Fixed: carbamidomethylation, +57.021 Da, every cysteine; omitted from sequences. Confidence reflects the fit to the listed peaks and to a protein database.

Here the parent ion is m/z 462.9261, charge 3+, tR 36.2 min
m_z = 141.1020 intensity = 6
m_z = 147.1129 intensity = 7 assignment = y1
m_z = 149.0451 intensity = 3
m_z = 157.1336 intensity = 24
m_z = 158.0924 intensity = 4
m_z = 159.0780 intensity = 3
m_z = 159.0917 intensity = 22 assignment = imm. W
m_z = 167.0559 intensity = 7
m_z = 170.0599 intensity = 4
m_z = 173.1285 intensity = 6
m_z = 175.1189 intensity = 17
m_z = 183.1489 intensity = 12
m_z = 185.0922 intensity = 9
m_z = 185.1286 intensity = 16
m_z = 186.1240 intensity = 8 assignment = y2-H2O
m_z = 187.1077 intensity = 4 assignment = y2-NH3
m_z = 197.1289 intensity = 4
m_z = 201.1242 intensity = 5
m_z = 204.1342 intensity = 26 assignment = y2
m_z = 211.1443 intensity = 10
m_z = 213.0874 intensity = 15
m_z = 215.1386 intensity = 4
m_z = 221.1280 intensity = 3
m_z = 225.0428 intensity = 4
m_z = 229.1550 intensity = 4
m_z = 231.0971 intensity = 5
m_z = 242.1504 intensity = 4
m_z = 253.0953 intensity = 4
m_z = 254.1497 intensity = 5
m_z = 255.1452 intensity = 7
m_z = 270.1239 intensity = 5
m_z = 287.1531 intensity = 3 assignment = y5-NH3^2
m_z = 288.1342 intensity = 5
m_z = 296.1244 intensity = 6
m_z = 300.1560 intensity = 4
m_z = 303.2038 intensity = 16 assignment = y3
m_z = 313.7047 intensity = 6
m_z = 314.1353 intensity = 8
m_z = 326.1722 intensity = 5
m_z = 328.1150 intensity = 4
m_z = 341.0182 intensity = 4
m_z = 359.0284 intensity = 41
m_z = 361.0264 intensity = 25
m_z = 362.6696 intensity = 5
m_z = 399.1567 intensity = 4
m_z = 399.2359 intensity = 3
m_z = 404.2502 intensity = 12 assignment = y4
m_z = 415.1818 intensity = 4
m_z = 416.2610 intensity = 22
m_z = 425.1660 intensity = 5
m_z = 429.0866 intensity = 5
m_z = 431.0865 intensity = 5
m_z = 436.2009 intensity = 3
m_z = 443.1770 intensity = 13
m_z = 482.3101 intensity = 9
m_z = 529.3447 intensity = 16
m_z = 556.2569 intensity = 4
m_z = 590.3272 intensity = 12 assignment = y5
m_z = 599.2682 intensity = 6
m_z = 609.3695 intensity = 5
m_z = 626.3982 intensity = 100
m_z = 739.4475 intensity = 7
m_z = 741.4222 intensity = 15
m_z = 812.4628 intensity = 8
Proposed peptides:
- LKPDTEIWTVGK, 80%
- something else, 20%

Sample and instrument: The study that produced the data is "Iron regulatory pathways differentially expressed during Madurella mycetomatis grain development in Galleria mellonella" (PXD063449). The sample derives from Madurella mycetomatis. Mycelia grown 7 days in iron-deplete medium, ground in liquid nitrogen, SDS lysis, FASP tryptic digest; 250 ng peptides on Dionex RSLCnano with Q Exactive, 2 h 13 min gradient, Top15 DDA; Proteome Discoverer search. Conditions of this sample: strain: MM55; material: mycelia; treatment: iron limitation; time: 7 days; medium: iron-deplete yeast nitrogen base with glucose and glutamine, pH 6.5; extract: SDS lysate, FASP tryptic digest. Digest: trypsin. Instrument = Q Exactive; fragmentation = HCD.